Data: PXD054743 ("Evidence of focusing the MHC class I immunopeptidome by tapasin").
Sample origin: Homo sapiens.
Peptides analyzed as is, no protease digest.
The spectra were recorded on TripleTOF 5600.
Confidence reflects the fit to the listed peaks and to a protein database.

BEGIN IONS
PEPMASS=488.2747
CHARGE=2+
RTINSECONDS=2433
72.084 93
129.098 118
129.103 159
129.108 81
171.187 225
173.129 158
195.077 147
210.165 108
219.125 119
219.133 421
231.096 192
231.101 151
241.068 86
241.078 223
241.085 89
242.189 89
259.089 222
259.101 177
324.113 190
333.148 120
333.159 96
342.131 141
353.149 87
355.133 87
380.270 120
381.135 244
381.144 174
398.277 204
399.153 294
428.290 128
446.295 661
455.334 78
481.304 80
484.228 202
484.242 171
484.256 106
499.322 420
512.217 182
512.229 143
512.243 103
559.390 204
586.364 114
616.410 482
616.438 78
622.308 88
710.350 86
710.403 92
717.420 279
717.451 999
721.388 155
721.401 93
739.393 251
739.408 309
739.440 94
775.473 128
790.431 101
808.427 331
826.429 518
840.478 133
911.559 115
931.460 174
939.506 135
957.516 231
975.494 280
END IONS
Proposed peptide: EETGLKVSL, 99%
Formula: C42H74N10O16; Calculated monoisotopic mass: 974.5284 Da; Error: +6.6 ppm; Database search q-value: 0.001; Species: Homo sapiens; Measured neutral mass: 974.535 Da
Peak identities: 219.13 y2, 446.30 y4, 559.39 y5, 616.41 y6, 717.45 y7, 259.09 b2, 428.29 y4-H2O, 241.09 b2-H2O, 342.13 b3-H2O, 399.15 b4-H2O, 512.23 b5-H2O, 739.39 b7-H2O, 826.43 b8-H2O, 231.10 a2, 398.28 int. GLKV